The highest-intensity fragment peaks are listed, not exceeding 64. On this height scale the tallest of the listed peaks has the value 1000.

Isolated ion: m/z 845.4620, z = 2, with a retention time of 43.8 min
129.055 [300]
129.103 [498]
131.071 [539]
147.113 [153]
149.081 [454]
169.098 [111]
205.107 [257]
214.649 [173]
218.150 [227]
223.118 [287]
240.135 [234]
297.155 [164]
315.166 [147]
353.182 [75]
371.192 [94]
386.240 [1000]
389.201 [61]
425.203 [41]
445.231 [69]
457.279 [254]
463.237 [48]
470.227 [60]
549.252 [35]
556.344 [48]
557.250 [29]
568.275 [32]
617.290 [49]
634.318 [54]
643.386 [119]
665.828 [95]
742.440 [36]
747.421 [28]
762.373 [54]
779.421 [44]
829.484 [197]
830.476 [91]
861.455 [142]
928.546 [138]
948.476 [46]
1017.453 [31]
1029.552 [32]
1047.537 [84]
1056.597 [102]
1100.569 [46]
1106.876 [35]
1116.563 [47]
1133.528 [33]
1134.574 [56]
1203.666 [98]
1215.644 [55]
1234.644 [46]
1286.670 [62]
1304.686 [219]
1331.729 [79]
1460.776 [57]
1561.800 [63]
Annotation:
129.103 y1-H2O
147.113 y1
169.098 int(AP)
218.150 y2
240.135 int(APA)
297.155 int(QVS-H2O)
315.166 int(QVS)
386.240 y4
457.279 y5
470.227 b4-NH3
556.344 y6
617.290 b5-NH3
634.318 b5
643.386 y7
742.440 y8
762.373 b6
829.484 y9
861.455 b7
928.546 y10
948.476 b8
1029.552 b9-H2O
1047.537 b9
1056.597 y11
1116.563 b10-H2O
1134.574 b10
1203.666 y12
1215.644 b11-H2O
1286.670 b12-H2O
1304.686 b12
1331.729 y13
1460.776 y14
1561.800 y15
Best hit: KTEQFQVSVSVAPAAK - secure, 99%
Modifications: none; Calculated mass: 1688.9097 Da; Precursor mass error: -0.2 ppm; Backbone bonds with an ion: 14 of 15; Source protein: Inter-alpha-trypsin inhibitor heavy chain H4 (ITIH4, Q3T052); Organism: Bos taurus; Stretches of unproven order: P13-A14

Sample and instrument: The sample analysed here came from Plasmodium falciparum 3D7. enzyme=trypsin. Spectra were acquired by HCD fragmentation; the instrument was Q Exactive HF-X.